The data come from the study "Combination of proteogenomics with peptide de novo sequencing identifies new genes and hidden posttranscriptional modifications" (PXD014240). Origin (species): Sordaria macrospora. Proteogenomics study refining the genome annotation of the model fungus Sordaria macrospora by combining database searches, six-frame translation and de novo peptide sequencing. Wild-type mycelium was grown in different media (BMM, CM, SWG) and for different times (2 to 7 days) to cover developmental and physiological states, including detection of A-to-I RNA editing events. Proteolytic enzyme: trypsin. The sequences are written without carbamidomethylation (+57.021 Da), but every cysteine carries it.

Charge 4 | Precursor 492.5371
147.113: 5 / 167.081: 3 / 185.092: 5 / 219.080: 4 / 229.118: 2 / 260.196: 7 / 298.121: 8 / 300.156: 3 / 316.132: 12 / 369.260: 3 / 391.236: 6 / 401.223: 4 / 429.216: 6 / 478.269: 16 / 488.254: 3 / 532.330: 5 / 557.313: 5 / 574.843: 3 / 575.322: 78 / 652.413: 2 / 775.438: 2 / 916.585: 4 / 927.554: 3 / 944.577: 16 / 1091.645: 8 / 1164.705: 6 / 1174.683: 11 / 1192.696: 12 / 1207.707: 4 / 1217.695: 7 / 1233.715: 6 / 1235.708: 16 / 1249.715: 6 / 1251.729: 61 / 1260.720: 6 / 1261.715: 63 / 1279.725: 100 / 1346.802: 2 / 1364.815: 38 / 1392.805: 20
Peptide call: IVRPRPPQFTSLPSMLK [confident]
Modified residues: none | Elemental formula: C90H151N25O22S | Share of listed intensity explained: 88% | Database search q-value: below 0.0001 | Species: Sordaria macrospora | Precursor neutral mass: 1966.119 Da | Residues whose order the peaks leave open: I1-R3, P4-Q8
Identified fragments:
y(1): 147.113
int. PS-H2O: 167.081
int. PS: 185.092
int. SM: 219.080
y(2): 260.196
int. PSM-H2O: 298.121
int. PSM: 316.132
b(3): 369.260
y(3): 391.236
int. LPSM: 429.216
y(4): 478.269
y(5)-H2O: 557.313
y(5): 575.322
y(7): 775.438
a(8): 916.585
b(8)-NH3: 927.554
b(8): 944.577
b(9): 1091.645
a(10): 1164.705
b(10)-H2O: 1174.683
b(10): 1192.696
a(11): 1251.729
b(11)-H2O: 1261.715
b(11): 1279.725
a(12): 1364.815
b(12): 1392.805